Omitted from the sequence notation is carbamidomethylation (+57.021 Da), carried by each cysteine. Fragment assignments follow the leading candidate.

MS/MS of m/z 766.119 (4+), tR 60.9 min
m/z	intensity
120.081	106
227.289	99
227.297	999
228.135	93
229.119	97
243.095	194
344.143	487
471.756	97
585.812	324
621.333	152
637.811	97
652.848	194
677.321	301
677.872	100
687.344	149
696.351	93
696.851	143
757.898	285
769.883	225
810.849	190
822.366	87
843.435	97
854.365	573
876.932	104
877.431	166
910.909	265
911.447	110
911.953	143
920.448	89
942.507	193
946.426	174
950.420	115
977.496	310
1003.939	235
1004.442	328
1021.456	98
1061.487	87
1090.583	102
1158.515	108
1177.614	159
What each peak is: 120.081 -> imm(F), 229.119 -> LD internal, 471.756 -> b8++, 585.812 -> b10++, 621.333 -> b11++, 677.321 -> y7+, 677.872 -> b12++, 810.849 -> y16++, 822.366 -> y17-CH4SO++, 843.435 -> b7+, 854.365 -> y17++, 910.909 -> y18++, 942.507 -> b8+, 946.426 -> y19++, 950.420 -> y10+, 1003.939 -> y20++, 1004.442 -> y20++ iso1, 1021.456 -> y11+, 1158.515 -> y12+
Interpretation: KHEFLTSVLDALSTDM(ox)VHAASDPSSSSGR [probable]
Theoretical neutral mass: 3060.4458 Da
Matched intensity: 46%
Observed mass: 3060.447 Da
Order not fixed by the main ion series: K1-S7, T14-V17, A20-D22, P23-R29

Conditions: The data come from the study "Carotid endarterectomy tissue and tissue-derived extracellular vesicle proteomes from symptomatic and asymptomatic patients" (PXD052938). The sample was sourced from Homo sapiens. The peptides result from digestion with trypsin. Data were collected with HCD fragmentation on Orbitrap Exploris 480.